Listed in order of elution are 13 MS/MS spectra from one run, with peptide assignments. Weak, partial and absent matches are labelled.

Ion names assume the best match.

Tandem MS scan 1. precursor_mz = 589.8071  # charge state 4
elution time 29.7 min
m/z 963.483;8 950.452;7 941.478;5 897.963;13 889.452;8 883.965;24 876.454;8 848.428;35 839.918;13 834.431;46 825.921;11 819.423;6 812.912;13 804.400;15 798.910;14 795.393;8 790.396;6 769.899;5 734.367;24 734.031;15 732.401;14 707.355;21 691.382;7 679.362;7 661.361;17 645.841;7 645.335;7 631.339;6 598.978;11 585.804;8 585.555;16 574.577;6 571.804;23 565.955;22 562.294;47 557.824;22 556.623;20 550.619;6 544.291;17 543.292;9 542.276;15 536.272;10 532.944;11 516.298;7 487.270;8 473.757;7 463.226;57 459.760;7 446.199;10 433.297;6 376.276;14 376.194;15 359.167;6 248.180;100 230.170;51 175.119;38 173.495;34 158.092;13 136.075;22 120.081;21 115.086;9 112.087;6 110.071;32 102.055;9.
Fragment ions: y(5) 463.23, intact tag 230.17, y(6) 562.29, y(1) 175.12, b(17)++ 848.43, b(11)-NH3++ 571.80, b(17)+++ 565.96, immonium F 120.08, y(7) 661.36, prec-NH3++++ 585.56, b(16)+++ 542.28, b(16)-NH3++ 804.40, y(4) 376.19, y(8) 732.40, y(1)-NH3 158.09, b(16)++ 812.91, b(18)++ 897.96, b(17)-NH3++ 839.92, b(18)+++ 598.98, y(5)-NH3 446.20, b(10)-NH3++ 543.29, y(11) 963.48, y(10) 876.45, b(18)-NH3++ 889.45, prec-NH3++++ isotope 585.80, b(12)-NH3++ isotope 645.84, b(9)++ 473.76, y(22)++ 950.45, b(12)-NH3++ 645.34, y(9) 819.42, immonium R-NH3 112.09, y(4)-NH3 359.17
Top hit: [+229.1629]-GR[+14.0157]GGGGGGFRGFSSGSAVVSGGSR
Probability correct: 0.30
Competing matches: [+229.1629]-GRGGGGGGFR[+14.0157]GFSSGSAVVSGGSR - 0.05; something else - 0.65

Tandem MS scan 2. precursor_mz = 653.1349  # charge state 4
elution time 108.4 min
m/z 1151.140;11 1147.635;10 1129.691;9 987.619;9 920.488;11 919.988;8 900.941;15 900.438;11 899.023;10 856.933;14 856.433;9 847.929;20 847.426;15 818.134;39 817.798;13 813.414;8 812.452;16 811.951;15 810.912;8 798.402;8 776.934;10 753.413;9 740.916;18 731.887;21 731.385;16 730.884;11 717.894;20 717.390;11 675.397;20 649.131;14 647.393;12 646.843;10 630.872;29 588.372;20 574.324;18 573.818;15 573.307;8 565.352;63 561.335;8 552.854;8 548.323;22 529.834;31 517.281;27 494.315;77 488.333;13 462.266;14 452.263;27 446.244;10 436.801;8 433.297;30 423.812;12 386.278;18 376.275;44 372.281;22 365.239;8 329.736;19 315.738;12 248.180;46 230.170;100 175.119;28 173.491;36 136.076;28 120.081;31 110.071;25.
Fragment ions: intact tag 230.17, b(5)++ 494.32, y(1) 376.28, b(6)++ 529.83, immonium Y 136.08, b(2)++ 329.74, b(3)++ 386.28, b(5) 987.62, b(4)++ 436.80
Top hit: [+229.1629]-K[+229.1629]ALTDAGC[+57.0215]NLNPLQYIK[+229.1629] at M+3
Probability correct: 0.35
Competing matches: something else - 0.65

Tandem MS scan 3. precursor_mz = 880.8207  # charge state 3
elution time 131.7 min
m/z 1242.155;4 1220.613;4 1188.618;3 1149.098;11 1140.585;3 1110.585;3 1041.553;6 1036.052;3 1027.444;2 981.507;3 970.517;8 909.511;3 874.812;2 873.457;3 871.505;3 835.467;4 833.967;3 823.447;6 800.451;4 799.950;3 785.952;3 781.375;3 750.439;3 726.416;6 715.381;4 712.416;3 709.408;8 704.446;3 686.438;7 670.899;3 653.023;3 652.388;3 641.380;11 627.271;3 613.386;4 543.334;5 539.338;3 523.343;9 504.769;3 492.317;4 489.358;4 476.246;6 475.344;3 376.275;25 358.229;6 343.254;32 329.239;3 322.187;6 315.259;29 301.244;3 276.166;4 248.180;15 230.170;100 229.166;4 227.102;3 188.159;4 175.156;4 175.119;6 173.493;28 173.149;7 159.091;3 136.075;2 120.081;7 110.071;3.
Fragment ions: intact tag 230.17, b(1) 343.25, a(1) 315.26, y(1) 376.28, y(16)++ 1149.10, int. PEGK[+229.1629] 641.38, y(2) 523.34, y(4) 709.41, y(6) 970.52, immonium F 120.08, y(5) 823.45, y(7) 1041.55, b(9)++ 726.42, b(10)++ isotope 800.45, b(5)++ 492.32, b(11)++ 835.47, b(10)++ 799.95, y(16)-NH3++ 1140.59, y(8) 1188.62, y(14)++ 1036.05, y(3) 652.39, prec-NH3+++ 874.81
Top hit: [+229.1629]-IPEGK[+229.1629]PENQFAFNGEFK[+229.1629] at M+1
Probability correct: 0.99
Competing matches: none
Share of listed intensity explained: 60% | Cleavages seen: 11 of 16 | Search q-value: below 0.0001

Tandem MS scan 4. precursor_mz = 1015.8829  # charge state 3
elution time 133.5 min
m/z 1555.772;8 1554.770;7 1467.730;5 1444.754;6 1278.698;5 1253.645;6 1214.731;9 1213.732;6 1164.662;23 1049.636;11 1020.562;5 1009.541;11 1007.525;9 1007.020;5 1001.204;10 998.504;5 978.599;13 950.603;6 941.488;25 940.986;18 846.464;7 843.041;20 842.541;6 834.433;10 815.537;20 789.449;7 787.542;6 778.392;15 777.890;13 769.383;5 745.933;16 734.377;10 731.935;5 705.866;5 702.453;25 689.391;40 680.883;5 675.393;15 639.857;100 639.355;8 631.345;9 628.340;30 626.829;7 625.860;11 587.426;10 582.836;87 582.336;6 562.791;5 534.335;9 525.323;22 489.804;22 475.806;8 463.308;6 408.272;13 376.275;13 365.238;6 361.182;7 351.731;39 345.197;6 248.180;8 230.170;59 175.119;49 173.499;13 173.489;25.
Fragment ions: intact tag 230.17, b(2)++ 351.73, b(2) 702.45, y(4)++ 489.80, y(7)++ 675.39, y(1) 376.28, y(4) 978.60, b(1) 587.43, y(9)++ 789.45, y(8)++ 731.94
Top hit: [+229.1629]-K[+229.1629]DDEENYLDLFSHK[+229.1629]NMK[+229.1629] at M+3
Probability correct: 0.30
Competing matches: [+229.1629]-K[+229.1629]DDEEN[+0.9840]YLDLFSHK[+229.1629]NMK[+229.1629] at M+2 - 0.20; something else - 0.50

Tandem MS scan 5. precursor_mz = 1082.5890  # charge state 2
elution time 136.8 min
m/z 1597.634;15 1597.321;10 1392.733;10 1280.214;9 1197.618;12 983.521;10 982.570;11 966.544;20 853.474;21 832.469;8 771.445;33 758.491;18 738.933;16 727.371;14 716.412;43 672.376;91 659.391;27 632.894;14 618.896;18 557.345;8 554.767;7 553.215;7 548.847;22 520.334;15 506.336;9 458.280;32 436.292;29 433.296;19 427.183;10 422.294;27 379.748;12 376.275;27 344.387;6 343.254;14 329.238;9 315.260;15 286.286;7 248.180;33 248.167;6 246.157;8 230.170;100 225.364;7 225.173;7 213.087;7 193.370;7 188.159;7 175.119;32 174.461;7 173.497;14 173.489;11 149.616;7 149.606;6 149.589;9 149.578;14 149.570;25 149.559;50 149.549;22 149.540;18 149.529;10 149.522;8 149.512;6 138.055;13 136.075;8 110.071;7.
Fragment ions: intact tag 230.17, b(4) 672.38, y(5) 716.41, b(5) 771.45, b(2) 458.28, y(4) 659.39, y(1) 376.28, y(6) 853.47, y(2) 433.30, a(1) 315.26, b(1) 343.25, b(9) 1197.62, y(11) 1392.73, b(7) 983.52, int. DVPD 427.18, b(3) 557.35, immonium H 110.07
Top hit: [+229.1629]-IDVDVPDVDIHGPEGK[+229.1629] at M+1
Probability correct: 0.99
Competing matches: none
Share of listed intensity explained: 43% | Cleavages seen: 12 of 15 | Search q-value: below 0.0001

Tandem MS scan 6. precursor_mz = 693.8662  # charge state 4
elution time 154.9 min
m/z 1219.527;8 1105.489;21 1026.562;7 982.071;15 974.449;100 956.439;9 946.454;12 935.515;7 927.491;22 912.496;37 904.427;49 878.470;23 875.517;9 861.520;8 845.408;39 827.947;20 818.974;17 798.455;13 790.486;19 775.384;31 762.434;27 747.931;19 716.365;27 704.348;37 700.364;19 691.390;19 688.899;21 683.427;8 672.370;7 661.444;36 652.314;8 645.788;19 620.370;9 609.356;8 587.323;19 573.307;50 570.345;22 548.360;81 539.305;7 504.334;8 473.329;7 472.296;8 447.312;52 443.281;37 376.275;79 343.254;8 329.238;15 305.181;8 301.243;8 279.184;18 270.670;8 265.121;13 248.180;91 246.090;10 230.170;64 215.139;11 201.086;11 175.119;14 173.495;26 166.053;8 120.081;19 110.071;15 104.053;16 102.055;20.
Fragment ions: y(1) 376.28, intact tag 230.17, b(3) 573.31, b(6) 904.43, b(4) 704.35, b(5) 775.38, y(13)++ 878.47, y(12)++ 827.95, immonium E 102.06, y(10)++ 691.39, y(11)++ 747.93, immonium M 104.05, immonium H 110.07, b(1) 329.24, a(1) 301.24
Top hit: [+229.1629]-VEDMAELTC[+57.0215]LNEAS[+27.9949]VLHNLK[+229.1629]
Probability correct: 0.70
Competing matches: something else - 0.30

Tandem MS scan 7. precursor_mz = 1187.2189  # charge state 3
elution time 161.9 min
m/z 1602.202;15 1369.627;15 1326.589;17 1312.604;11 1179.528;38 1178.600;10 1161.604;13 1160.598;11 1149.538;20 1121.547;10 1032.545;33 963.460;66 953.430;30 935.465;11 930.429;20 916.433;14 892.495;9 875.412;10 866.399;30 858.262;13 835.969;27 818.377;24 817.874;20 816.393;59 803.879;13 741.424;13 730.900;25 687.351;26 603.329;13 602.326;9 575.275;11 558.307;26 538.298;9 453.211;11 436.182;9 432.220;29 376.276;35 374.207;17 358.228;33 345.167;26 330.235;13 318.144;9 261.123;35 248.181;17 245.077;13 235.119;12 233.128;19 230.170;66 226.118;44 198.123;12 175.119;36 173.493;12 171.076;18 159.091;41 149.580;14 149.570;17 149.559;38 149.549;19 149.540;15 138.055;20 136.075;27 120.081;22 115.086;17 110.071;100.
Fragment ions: immonium H 110.07, intact tag 230.17, b(6) 963.46, b(5) 816.39, int. PQ 226.12, immonium W 159.09, y(11) 1179.53, y(1) 175.12, int. PY 261.12, b(1) 358.23, y(9) 953.43, y(8) 866.40, immonium Y 136.08, b(4) 687.35, b(3) 558.31, b(11)++ isotope 818.38, immonium F 120.08, b(7) 1149.54, b(13)++ 930.43, b(11)++ 817.87, int. PY-CO 233.13, int. PYI 374.21, y(12) 1326.59, b(9) 1369.63, a(1) 330.24, int. HP 235.12, int. PQ-CO 198.12, b(8) 1312.60, a(6) 935.47, a(7) 1121.55
Top hit: [+229.1629]-QAEEEFWYGQHPQPYIFPESPGGTSYER at M+1
Probability correct: 0.99
Competing matches: none
Share of listed intensity explained: 61% | Cleavages seen: 15 of 27 | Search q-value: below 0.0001

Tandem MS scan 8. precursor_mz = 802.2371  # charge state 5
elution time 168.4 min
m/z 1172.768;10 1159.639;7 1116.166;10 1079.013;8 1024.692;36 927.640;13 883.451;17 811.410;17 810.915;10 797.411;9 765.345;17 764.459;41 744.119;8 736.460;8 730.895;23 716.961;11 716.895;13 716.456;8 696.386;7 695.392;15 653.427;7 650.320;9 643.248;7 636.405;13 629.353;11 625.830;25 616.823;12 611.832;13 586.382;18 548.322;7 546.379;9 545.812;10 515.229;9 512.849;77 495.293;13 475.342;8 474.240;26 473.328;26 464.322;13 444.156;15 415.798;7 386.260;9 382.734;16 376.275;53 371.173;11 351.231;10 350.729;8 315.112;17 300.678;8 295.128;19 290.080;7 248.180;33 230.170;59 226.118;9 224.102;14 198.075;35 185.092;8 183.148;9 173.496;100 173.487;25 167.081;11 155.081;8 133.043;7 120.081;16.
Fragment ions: y(5)++ 512.85, intact tag 230.17, y(1) 376.28, b(5) 764.46, y(5) 1024.69, y(2) 473.33, b(9)++ 625.83, b(11)++ 730.90, y(6)++ 586.38, int. C[+57.0215]PG 315.11, b(12)++ isotope 811.41, b(5)++ 382.73, immonium F 120.08, int. PGC[+57.0215]E 444.16, b(7)++ 495.29, y(4)++ 464.32, y(4) 927.64, b(4) 636.41, b(9)-H2O++ 616.82, int. C[+57.0215]PI 371.17, y(8)++ isotope 716.96, b(12)++ 810.92, b(8)++ 545.81, int. AGP 226.12, b(2) 386.26, y(8)++ 716.46, immonium C(cam) 133.04, y(3)++ 415.80
Top hit: [+229.1629]-VGIHQPQTC[+57.0215]PIC[+57.0215]PGC[+57.0215]EVAGPSVFIFPPK[+229.1629]PK[+229.1629] at M+2
Probability correct: 0.99
Competing matches: none
Share of listed intensity explained: 53% | Cleavages seen: 15 of 29 | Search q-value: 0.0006 | From protein: IgG heavy chain (IGHG, L8B0V6) | Taxon: Sus scrofa

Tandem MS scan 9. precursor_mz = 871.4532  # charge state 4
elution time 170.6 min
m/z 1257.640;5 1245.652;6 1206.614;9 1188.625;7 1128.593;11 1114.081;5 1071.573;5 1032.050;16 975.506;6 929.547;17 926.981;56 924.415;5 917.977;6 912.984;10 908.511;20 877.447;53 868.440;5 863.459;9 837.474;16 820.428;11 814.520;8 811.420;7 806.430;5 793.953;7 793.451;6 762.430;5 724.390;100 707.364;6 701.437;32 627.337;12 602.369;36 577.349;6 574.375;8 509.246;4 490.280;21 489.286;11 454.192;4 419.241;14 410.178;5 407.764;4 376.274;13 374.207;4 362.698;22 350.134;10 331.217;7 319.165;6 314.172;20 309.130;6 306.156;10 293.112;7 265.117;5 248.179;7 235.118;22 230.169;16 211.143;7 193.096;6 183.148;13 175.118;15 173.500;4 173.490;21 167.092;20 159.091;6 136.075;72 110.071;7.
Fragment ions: y(6) 724.39, immonium Y 136.08, b(16)++ 926.98, b(15)++ 877.45, b(4) 602.37, b(5) 701.44, int. PH 235.12, y(6)++ 362.70, y(4) 490.28, y(8) 908.51, y(5)++ 314.17, b(7) 929.55, y(7) 837.47, b(18)++ 1032.05, intact tag 230.17, y(1) 175.12, y(3) 419.24, int. PI-CO 183.15, y(5) 627.34, b(3) 489.29, b(14)++ 820.43, y(10) 1128.59, int. YEG 350.13, y(2) 306.16, b(21)++ 1206.61, b(6) 814.52, a(4) 574.38, b(14)-H2O++ 811.42, immonium H 110.07, int. PI 211.14, b(1) 331.22, int. YE 293.11, b(10) 1188.63, b(17)++ 975.51, b(11) 1245.65, int. H[+57.0215]N 309.13, y(6)-NH3 707.36, b(16)-H2O++ 917.98, int. YE-CO 265.12, int. TH[+57.0215]N 410.18, b(15)-H2O++ 868.44, y(9) 1071.57, y(11) 1257.64, int. VTH[+57.0215]N 509.25, int. PIY 374.21
Top hit: [+229.1629]-TTGIVLDSGDGVTH[+57.0215]NVPIYEGYALPHAIMR
Probability correct: 0.70
Competing matches: something else - 0.30

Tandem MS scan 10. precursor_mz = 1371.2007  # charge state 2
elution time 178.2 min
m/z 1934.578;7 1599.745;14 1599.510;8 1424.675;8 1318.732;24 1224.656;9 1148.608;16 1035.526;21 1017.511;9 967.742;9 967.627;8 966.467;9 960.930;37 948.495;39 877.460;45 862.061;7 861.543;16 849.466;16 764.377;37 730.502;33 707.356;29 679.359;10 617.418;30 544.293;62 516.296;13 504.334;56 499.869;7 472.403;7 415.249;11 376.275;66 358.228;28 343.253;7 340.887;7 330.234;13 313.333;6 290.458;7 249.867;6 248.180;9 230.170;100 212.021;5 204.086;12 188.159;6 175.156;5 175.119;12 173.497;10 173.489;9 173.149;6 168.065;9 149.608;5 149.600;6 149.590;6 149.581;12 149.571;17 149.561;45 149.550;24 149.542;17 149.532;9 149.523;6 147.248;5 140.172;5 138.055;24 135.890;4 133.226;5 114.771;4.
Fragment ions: intact tag 230.17, y(1) 376.28, b(3) 544.29, y(2) 504.33, b(6) 877.46, b(7) 948.50, b(5) 764.38, y(4) 730.50, y(3) 617.42, b(4) 707.36, b(1) 358.23, y(12) 1318.73, b(8) 1035.53, a(6) 849.47, b(9) 1148.61, y(5) 861.54, a(1) 330.23, a(3) 516.30, b(2) 415.25, a(4) 679.36, b(8)-H2O 1017.51
Top hit: [+229.1629]-QGEYGLASIC[+57.0215]N[+0.9840]GGGGASAMLIQK[+229.1629]
Probability correct: 0.90
Competing matches: none
Share of listed intensity explained: 61% | Cleavages seen: 15 of 22 | From protein: Acetyl-CoA acetyltransferase, mitochondrial (ACAT1, A0A4X1UYA3) | Taxon: Sus scrofa

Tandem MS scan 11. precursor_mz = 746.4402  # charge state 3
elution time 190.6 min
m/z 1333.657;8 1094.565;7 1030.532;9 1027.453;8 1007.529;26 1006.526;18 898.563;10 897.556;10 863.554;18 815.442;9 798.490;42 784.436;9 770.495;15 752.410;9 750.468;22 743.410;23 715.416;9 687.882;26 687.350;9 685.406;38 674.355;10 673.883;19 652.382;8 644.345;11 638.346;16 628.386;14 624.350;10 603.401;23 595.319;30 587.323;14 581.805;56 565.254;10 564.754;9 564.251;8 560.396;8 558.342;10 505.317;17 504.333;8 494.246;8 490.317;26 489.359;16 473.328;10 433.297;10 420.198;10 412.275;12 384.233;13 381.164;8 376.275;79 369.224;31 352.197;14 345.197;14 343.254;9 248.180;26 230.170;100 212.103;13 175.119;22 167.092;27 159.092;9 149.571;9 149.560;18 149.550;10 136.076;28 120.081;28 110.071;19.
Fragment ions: intact tag 230.17, y(1) 376.28, b(8)++ 581.81, immonium F 120.08, b(10)++ 687.88, y(3) 490.32, b(5) 743.41, y(4) 603.40, y(5) 750.47, immonium H 110.07, y(6) 863.55, b(9)++ 638.35, b(3) 587.32, b(4) 644.35, int. PQH[+57.0215] 420.20, y(2) 433.30, a(5) 715.42, b(1) 343.25
Top hit: [+229.1629]-IEDGVPQH[+57.0215]LVLFLGGK[+229.1629]
Probability correct: 0.70
Competing matches: something else - 0.30

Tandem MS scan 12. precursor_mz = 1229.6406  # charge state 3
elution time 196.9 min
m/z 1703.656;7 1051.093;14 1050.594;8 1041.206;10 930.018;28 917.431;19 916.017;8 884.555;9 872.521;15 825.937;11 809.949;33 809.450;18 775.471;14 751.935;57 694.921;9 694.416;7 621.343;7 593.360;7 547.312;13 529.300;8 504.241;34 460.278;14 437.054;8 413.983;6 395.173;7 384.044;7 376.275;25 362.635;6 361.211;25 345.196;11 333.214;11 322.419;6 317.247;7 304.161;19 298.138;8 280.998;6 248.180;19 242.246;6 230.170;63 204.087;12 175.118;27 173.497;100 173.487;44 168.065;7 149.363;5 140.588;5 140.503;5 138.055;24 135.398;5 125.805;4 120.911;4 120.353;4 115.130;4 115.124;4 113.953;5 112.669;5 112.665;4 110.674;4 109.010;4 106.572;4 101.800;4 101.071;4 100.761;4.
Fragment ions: intact tag 230.17, b(9)++ 751.94, y(4) 504.24, b(10)++ isotope 809.95, b(12)++ 930.02, y(1) 175.12, b(1) 361.21, y(2) 304.16, y(8) 917.43, b(10)++ 809.45, b(2) 460.28, b(14)++ isotope 1051.09, b(3) 547.31, a(1) 333.21, b(8)++ isotope 694.92, b(3)-H2O 529.30, b(14)++ 1050.59, b(8)++ 694.42, immonium Q 101.07
Top hit: [+229.1629]-MVSLLQEK[+229.1629]N[+0.9840]DLQLQVQAEQDNLADAEER
Probability correct: 0.85
Competing matches: something else - 0.15
Share of listed intensity explained: 47% | Cleavages seen: 12 of 27

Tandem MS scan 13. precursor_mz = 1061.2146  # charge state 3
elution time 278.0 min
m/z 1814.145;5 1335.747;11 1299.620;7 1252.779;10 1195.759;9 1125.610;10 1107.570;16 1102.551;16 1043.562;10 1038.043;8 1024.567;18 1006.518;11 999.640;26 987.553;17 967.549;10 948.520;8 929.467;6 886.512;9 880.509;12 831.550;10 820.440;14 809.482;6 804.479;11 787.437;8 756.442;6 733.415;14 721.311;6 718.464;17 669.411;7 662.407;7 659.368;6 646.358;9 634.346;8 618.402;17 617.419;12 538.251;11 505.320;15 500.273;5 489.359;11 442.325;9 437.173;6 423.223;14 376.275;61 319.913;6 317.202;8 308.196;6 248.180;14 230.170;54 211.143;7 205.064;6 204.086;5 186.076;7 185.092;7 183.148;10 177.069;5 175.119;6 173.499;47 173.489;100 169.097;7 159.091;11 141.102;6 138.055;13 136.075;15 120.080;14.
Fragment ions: y(1) 376.28, intact tag 230.17, y(6) 1024.57, y(3) 618.40, b(8) 1107.57, immonium Y 136.08, y(2) 505.32, b(6) 820.44, int. PPLD 423.22, b(5) 733.42, immonium W 159.09, y(4) 804.48, y(9) 1335.75, int. PPLDN[+0.9840] 538.25, b(7) 1006.52, y(7) 1125.61, y(5) 967.55, b(4) 634.35, b(5)-CH4SO 669.41, b(6)-CH4SO 756.44, int. PPL 308.20, y(9)-H2O++ 659.37
Top hit: [+229.1629]-GSM[+15.9949]LVSWTPPLDN[+0.9840]GGSPITGYWLEK[+229.1629] at M+1
Probability correct: 0.90
Competing matches: none
Share of listed intensity explained: 40% | Cleavages seen: 13 of 24

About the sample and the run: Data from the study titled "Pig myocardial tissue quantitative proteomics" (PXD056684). Sample source (organism): Sus scrofa domesticus. Myocardial proteins were digested with trypsin on 30K filters and labelled with TMT10plex. Peptides were separated on a 50 cm C18 nano-column with a 300 min gradient and analysed on an Orbitrap Fusion by DDA with HCD fragmentation. Conditions of this sample: strain: Large White; material: myocardial tissue. Protein digestion was performed with trypsin. Tandem mass spectra were obtained on Orbitrap Fusion by means of HCD fragmentation.